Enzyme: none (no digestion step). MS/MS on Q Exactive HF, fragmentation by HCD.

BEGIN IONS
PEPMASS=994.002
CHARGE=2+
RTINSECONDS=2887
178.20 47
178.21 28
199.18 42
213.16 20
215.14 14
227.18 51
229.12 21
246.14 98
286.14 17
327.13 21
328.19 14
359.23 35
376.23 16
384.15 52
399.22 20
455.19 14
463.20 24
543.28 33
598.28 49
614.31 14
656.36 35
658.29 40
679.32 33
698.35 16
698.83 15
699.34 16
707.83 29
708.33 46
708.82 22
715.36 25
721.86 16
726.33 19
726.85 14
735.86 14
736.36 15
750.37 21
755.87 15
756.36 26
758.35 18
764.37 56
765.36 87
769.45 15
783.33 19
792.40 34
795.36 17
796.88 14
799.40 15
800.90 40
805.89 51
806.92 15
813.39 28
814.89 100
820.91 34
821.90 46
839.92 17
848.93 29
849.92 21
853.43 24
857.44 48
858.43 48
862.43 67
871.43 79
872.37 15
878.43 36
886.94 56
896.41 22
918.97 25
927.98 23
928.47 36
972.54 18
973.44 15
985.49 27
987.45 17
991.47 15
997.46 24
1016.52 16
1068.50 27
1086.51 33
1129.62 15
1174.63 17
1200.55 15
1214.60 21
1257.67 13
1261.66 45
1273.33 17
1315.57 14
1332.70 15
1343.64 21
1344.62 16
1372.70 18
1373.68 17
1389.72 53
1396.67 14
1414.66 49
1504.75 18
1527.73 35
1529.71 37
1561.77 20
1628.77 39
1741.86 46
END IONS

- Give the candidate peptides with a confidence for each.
    LTGPGGDGASTTAKEADVLLN: 0.99

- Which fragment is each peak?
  [(199.18, "internal-LL-28"), (213.16, "internal-VL"), (215.14, "b2"), (227.18, "internal-LL"), (229.12, "y2-17"), (246.14, "y2"), (286.14, "internal-ADV"), (327.13, "internal-PGGD"), (328.19, "internal-DVL"), (359.23, "y3"), (384.15, "internal-PGGDG"), (399.22, "internal-ADVL"), (455.19, "internal-PGGDGA"), (598.28, "b7"), (708.33, "b9-18"), (756.36, "b17-18^2+"), (765.36, "b17^2+"), (795.36, "b10-18"), (800.90, "y17-18^2+"), (805.89, "b18-18^2+"), (814.89, "b18^2+"), (849.92, "y18-17^2+"), (858.43, "y18^2+"), (862.43, "b19-18^2+"), (871.43, "b19^2+"), (878.43, "y19-17^2+"), (886.94, "y19^2+"), (896.41, "b11-18"), (918.97, "b20-18^2+"), (927.98, "b20^2+"), (928.47, "b20^2+ M+1"), (972.54, "y9"), (985.49, "precursor-17^2+"), (997.46, "b12-18"), (1068.50, "b13-18"), (1086.51, "b13"), (1174.63, "y11"), (1214.60, "b14"), (1261.66, "y12"), (1332.70, "y13"), (1343.64, "b15"), (1372.70, "y14-17"), (1389.72, "y14"), (1396.67, "b16-18"), (1504.75, "y15"), (1529.71, "b17"), (1561.77, "y16"), (1628.77, "b18"), (1741.86, "b19")]

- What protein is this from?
  Uncharacterized protein (LOC112272658, A0A2K1IX92), residues 93 to 113.

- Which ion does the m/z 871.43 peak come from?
  The annotation at m/z 871.43 is b19^2+, which stands for the first 19 residues (LTGPGGDGASTTAKEADVL), charge 2+.

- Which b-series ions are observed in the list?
  b2, b7, b13, b14, b15, b17, b18, b19 and b20.

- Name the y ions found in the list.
  y2, y3, y9, y11, y12, y13, y14, y15, y16, y18 and y19.